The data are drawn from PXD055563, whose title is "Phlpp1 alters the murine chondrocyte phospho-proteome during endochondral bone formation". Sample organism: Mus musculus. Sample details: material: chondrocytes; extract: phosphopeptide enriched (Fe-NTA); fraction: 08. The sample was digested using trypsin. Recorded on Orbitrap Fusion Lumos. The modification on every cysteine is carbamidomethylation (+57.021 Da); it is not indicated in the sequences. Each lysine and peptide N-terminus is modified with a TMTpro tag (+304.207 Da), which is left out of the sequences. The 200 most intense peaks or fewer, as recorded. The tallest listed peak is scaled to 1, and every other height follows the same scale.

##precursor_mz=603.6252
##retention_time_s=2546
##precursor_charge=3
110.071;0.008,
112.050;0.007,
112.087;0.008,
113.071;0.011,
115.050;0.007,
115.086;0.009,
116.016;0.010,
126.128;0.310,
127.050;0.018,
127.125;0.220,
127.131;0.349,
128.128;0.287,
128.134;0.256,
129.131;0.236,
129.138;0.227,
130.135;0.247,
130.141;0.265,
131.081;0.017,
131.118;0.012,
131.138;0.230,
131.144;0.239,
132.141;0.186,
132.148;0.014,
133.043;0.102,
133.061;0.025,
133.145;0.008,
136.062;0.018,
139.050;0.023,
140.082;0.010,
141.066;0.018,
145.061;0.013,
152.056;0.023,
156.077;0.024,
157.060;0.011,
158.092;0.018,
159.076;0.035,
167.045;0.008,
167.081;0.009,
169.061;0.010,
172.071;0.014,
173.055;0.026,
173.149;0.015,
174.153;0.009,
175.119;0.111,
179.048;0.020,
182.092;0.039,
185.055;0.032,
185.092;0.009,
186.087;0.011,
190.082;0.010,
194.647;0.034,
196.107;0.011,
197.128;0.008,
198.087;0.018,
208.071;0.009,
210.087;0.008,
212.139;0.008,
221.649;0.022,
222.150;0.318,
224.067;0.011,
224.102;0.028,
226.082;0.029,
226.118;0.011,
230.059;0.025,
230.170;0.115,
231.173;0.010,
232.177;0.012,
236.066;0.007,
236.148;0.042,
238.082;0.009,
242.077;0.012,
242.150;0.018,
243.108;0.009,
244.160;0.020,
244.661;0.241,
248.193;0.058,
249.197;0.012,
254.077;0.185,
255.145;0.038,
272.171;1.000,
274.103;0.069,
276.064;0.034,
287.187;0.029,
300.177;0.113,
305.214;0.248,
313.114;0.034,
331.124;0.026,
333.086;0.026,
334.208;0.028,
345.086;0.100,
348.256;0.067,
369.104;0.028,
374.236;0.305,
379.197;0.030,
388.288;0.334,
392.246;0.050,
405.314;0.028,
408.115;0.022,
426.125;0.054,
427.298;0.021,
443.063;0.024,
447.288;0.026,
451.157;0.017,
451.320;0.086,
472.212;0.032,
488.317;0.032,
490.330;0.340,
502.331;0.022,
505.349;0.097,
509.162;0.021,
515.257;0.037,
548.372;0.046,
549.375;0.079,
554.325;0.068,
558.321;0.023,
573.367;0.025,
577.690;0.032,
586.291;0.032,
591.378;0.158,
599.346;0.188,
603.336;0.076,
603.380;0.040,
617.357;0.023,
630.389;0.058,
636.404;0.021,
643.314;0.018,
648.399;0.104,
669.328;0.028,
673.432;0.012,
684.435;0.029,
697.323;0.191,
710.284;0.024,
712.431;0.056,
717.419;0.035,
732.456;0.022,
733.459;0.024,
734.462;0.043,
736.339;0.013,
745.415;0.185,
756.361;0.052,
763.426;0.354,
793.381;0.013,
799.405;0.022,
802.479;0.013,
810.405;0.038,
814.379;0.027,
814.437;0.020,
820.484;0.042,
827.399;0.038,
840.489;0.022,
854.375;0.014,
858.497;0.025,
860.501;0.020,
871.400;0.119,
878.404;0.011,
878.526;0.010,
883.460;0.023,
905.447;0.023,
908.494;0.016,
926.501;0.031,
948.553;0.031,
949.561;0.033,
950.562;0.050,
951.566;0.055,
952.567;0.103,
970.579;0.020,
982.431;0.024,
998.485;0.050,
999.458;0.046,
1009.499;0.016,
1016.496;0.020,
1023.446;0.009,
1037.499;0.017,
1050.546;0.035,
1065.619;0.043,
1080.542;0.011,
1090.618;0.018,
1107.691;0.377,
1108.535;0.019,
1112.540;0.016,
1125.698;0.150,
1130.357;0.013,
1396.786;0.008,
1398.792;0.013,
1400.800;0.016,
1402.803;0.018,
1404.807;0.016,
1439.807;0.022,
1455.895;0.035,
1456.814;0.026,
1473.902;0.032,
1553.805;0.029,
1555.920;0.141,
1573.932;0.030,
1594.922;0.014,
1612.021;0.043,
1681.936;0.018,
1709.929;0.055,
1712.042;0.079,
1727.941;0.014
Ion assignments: 112.087 = Imm-R-NH3 | 126.128 = tag reporter | 127.125 = tag reporter | 127.131 = tag reporter | 128.128 = tag reporter | 128.134 = tag reporter | 129.131 = tag reporter | 129.138 = tag reporter | 130.135 = tag reporter | 130.141 = tag reporter | 131.138 = tag reporter | 131.144 = tag reporter | 132.141 = tag reporter | 132.148 = tag reporter | 133.145 = tag reporter | 158.092 = y1-NH3 | 175.119 = y1 | 243.108 = internal QGG | 255.145 = y2-NH3 | 272.171 = y2 | 305.214 = tag ion | 472.212 = b1 | 515.257 = y5 | 599.346 = b3-H3PO4 | 643.314 = y6 | 669.328 = y13++ | 697.323 = b3 | 712.431 = b4-H3PO4 | 793.381 = b4-NH3 | 810.405 = b4 | 814.379 = y8 | 840.489 = b5-H3PO4 | 854.375 = y9-NH3 | 871.400 = y9 | 982.431 = y10-NH3 | 999.458 = y10 | 1112.540 = y11
Candidate peptides:
* S[+79.9663]PQLQGGNQGADPR (confidence 99%)
Modifications: phosphorylation on S1
Formula: C65[13C]7H119N22[15N]2O28P
Precursor error: -0.1 ppm
Backbone bonds with an ion: 9 of 13
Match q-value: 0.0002
Source protein: High mobility group AT-hook 1 (Hmga1, A0A338P6D0)
Residues the ladder does not order: P2-Q3, G7-N8, G10-D12